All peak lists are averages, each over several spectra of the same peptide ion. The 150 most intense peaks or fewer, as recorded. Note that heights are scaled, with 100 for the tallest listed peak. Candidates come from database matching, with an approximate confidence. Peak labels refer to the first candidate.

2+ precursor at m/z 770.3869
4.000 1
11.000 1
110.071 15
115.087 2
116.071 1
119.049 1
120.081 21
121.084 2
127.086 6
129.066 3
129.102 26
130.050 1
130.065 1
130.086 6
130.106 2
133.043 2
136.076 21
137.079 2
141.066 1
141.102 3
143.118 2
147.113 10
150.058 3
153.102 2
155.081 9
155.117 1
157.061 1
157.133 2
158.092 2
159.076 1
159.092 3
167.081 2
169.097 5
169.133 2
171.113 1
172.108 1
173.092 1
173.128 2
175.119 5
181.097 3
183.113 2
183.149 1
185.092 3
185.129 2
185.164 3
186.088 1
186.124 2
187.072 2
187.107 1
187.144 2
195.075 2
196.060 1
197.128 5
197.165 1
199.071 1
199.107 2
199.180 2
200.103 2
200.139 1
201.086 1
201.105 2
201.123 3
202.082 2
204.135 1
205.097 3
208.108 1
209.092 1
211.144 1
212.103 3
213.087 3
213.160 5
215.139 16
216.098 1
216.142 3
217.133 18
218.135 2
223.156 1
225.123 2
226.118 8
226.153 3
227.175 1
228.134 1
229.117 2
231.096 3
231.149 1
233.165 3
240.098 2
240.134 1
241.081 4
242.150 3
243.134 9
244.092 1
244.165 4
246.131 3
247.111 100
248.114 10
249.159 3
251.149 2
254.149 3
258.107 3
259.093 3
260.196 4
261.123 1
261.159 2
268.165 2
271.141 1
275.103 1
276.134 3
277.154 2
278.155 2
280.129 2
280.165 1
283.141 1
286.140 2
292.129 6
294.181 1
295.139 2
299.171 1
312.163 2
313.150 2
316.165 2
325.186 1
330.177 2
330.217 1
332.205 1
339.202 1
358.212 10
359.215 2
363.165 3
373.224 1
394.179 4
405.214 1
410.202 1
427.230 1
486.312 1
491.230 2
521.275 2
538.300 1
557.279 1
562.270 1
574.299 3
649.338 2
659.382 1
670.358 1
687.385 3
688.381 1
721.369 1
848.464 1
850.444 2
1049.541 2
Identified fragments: y2 (247.111); F immonium (120.081); Y immonium (136.076); y2 isotope (248.114); internal-PFI (358.212); y3 (394.179); b6 (687.385); internal-YQA (363.165); y1 (150.058); b5 (574.299); b3 (330.177); internal-APF (316.165); b3-NH3 (313.150); Y immonium isotope (137.079); b3-H2O (312.163); internal-PFIY (521.275); b2 (202.082); internal-PFIYQ (649.338); F immonium isotope (121.084); y4 (491.230); b7 (850.444); b9 (1049.541); internal-PFI isotope (359.215); internal-KPFI (486.312); y5 (562.270); internal-IYQ (405.214); internal-KPF (373.224); b4 (427.230); b6 isotope (688.381); b4-NH3 (410.202); a6 (659.382); b6-NH3 (670.358)
Suggested sequence: SNKPFIYQAPFPM
How sure: secure
Elemental formula: C74H106N16O18S
Calculated monoisotopic mass: 1538.7592 Da
Matched intensity: 39%

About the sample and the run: Species: Escherichia coli. Method used for fragmentation: HCD.